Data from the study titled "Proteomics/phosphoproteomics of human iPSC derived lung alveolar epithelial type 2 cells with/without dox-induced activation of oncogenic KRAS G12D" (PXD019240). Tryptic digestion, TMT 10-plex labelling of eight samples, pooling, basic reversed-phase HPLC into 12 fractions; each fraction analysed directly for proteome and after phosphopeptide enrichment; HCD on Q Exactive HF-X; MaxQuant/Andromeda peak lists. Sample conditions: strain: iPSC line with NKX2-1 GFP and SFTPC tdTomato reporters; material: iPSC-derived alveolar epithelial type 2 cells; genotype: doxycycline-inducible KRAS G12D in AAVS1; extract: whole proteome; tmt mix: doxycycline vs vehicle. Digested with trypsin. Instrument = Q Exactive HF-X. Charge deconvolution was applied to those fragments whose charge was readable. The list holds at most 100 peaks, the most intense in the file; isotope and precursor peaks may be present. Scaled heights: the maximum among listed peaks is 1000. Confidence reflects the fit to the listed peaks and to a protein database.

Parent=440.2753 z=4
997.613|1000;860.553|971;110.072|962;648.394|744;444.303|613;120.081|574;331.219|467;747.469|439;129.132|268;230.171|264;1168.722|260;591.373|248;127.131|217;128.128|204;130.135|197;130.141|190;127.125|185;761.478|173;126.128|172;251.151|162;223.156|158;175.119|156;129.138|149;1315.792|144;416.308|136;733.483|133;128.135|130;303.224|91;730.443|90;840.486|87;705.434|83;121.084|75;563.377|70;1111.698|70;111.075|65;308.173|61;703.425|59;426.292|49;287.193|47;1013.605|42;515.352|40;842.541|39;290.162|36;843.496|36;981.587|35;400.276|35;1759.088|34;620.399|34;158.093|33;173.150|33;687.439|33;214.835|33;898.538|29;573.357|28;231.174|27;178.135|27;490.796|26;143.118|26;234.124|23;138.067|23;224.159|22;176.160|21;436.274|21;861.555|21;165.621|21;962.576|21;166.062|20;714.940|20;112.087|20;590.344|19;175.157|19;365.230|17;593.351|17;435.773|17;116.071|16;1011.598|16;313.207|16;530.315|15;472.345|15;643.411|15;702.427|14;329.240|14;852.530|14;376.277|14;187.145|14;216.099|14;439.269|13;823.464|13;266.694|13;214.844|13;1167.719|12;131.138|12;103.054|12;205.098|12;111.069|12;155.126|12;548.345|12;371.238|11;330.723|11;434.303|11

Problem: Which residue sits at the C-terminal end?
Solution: Arginine, R.

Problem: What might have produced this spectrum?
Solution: (tmt)-TLFGLHLSQK(tmt)R
Confidence: almost certain, 99%

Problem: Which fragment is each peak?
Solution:
mz,ion
110.072,immonium H
111.075,immonium H isotope
112.087,immonium R-NH3
120.081,immonium F
121.084,immonium F isotope
126.128,tag reporter
127.125,tag reporter
127.131,tag reporter
128.128,tag reporter
128.135,tag reporter
129.132,tag reporter
129.138,tag reporter
130.135,tag reporter
130.141,tag reporter
131.138,tag reporter
158.093,y1-NH3
175.119,y1
205.098,int. FG
216.099,int. SQ
223.156,int. LH-CO
224.159,int. LH-CO isotope
230.171,intact tag
231.174,intact tag isotope
251.151,int. LH
266.694,y2(2+)
303.224,a1
308.173,int. GLH
330.723,y3(2+)
331.219,b1
365.230,y4-H2O(2+)
416.308,a2
426.292,b2-H2O
435.773,parent-H2O(4+)
444.303,b2
490.796,y6-NH3(2+)
515.352,y2-NH3
563.377,a3
573.357,b3-H2O
591.373,b3
620.399,a4
643.411,y3-NH3
648.394,b4
705.434,y10-H2O(2+)
730.443,y4-NH3
733.483,a5
747.469,y4
761.478,b5
842.541,y5-H2O
860.553,y5
861.555,y5 isotope
898.538,b6
997.613,y6
1167.719,y8

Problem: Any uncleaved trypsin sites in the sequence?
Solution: Missed cleavages: 1; C-terminal to K10.

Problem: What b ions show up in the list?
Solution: b1, b2, b3, b4, b5 and b6.

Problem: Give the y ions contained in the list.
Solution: y1, y2, y3, y4, y5, y6 and y8.